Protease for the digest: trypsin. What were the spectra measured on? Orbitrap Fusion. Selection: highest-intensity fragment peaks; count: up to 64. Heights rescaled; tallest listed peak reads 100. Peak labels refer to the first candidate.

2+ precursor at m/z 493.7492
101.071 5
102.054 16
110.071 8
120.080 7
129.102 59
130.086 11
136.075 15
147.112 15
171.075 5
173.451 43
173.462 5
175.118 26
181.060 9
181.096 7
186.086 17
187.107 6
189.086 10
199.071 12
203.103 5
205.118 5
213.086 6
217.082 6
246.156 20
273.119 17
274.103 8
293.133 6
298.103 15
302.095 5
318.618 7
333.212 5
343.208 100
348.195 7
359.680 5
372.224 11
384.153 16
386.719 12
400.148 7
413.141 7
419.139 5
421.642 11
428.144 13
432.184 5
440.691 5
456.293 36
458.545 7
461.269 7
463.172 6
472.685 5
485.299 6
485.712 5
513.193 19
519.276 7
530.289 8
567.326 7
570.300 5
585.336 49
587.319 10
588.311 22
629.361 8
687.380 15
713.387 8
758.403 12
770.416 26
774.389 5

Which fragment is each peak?
175.118 y1 +R, 246.156 y2 +A, 343.208 y3 +P, 456.293 y4 +L, 585.336 y5 +E, 713.387 y6 +Q, 770.416 y7 +G, 217.082 b2 +ES, 274.103 b3 +G, 567.326 y5-H2O, 348.195 y6-H2O(2+), 199.071 b2-H2O, 384.153 b4-H2O, 513.193 b5-H2O, 102.054 a1, 189.086 a2, 186.086 int(GQ), 273.119 int(SGQ), 101.071 imm Q

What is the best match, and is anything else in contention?
- ESGQELPAR 99%

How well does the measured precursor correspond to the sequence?
We calculate m/z 493.7487, so the error is +1.0 ppm.